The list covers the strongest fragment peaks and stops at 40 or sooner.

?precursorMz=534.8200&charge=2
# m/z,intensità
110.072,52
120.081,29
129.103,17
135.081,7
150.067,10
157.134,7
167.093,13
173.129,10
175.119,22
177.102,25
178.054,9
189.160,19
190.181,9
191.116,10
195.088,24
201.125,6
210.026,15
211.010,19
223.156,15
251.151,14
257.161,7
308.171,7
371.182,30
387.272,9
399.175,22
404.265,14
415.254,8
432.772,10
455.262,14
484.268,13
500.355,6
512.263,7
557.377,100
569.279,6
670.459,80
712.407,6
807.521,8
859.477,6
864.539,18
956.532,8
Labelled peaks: {"H immonium": 110.07, "F immonium": 120.08, "int GH-CO": 167.09, "y1+": 175.12, "a2+": 177.10, "int GH": 195.09, "int HI-CO": 223.16, "int HI": 251.15, "y2-NH3+": 257.16, "int GHI": 308.17, "a4+": 371.18, "y3+": 387.27, "b4+": 399.18, "y7++": 404.27, "y8++": 432.77, "a5+": 484.27, "y4+": 500.36, "b5+": 512.26, "y5+": 557.38, "b6+": 569.28, "y6+": 670.46, "y7+": 807.52, "y8+": 864.54}
Candidate peptides:
1) GFGHIGILVR (0.99)
Modified residues: none
Elemental formula: C50H81N15O11
Precursor error: +1.4 ppm
Bonds covered: 7 of 9
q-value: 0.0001
Observed mass: 1067.625 Da

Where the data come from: The protein sample was treated with trypsin for digestion. Fragmentation: HCD; instrument: Q Exactive.